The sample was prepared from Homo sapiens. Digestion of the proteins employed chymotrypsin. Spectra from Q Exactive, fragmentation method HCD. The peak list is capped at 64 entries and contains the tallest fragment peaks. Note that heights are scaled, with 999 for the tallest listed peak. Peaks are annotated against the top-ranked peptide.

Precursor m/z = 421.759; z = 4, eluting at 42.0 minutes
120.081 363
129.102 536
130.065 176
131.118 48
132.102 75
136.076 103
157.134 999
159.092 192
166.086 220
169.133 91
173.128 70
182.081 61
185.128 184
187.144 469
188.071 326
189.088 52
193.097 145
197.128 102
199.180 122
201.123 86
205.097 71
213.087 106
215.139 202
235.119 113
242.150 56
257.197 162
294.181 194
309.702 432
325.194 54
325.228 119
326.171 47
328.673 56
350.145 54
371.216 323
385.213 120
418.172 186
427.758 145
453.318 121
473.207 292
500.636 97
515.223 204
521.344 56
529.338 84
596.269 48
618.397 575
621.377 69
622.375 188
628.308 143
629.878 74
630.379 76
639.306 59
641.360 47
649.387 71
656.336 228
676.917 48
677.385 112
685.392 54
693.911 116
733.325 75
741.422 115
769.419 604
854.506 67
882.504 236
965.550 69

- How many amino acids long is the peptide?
  A total of 14 residues.

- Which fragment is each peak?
  166.09: y1 +F
294.18: y2 +K
521.34: y4 +VK
618.40: y5 +P
309.70: y5^2+
629.88: y10^2+
693.91: y11^2+ +Q
500.64: y12^3+ +L
185.13: b2 +AI
685.39: y11-NH3^2+
157.13: a2
453.32: internal PVKK
120.08: imm. F
630.38: y10^2+ M+1

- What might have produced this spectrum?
  AILQERELLPVKKF (high)

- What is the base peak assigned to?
  You are looking at a2 at m/z 157.134, which corresponds to the first 2 residues (AI), charge 1+, minus CO.

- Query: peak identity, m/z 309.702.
  mz=309.702; ion=y5^2+; description=the last 5 residues (PVKKF), charge 2+

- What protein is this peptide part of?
  ATP-dependent RNA helicase A (DHX9, Q08211), residues 380 to 393.